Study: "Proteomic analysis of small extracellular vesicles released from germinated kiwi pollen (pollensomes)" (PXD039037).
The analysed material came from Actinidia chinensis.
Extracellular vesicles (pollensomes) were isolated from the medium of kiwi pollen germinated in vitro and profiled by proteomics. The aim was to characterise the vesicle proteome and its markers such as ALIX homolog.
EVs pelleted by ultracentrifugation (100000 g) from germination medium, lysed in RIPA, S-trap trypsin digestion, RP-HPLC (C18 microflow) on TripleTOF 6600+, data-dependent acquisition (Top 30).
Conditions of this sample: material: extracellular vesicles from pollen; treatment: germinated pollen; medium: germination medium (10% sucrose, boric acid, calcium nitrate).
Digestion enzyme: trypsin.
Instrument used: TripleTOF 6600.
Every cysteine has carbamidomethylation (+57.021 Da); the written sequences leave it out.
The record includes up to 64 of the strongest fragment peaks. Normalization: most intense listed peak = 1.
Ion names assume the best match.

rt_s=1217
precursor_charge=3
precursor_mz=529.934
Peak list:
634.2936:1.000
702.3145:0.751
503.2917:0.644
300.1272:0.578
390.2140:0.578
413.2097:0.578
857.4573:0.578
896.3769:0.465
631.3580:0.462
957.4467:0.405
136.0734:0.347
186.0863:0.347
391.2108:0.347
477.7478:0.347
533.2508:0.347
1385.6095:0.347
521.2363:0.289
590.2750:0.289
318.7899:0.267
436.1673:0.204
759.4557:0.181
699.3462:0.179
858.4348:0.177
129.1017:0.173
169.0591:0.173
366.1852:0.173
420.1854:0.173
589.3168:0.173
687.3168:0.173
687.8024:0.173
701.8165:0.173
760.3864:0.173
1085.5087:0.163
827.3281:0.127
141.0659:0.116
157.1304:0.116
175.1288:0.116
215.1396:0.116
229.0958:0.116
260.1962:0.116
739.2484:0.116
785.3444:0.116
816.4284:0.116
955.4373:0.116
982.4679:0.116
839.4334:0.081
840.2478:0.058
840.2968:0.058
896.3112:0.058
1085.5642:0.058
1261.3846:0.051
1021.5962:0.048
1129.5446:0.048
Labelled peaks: 390.2140 = y4, 503.2917 = y5 +L, 631.3580 = y6 +Q, 760.3864 = y7 +E, 857.4573 = y8 +P, 477.7478 = y9++ +P, 533.2508 = b5, 634.2936 = b6 +T, 366.1852 = b7++ +P, 957.4467 = b9 +PE, 1085.5087 = b10 +Q, 839.4334 = y8-H2O
Candidate: FRGGDTPPEQLGASR
Certainty: 0.99
Other contenders: n/a
Modified residues: none
Elemental formula: C67H106N22O23
Monoisotopic mass: 1586.7801 Da
Cleavages seen: 7 of 14
Measured neutral mass: 1586.780 Da
Residues whose order the peaks leave open: F1-D5, G12-R15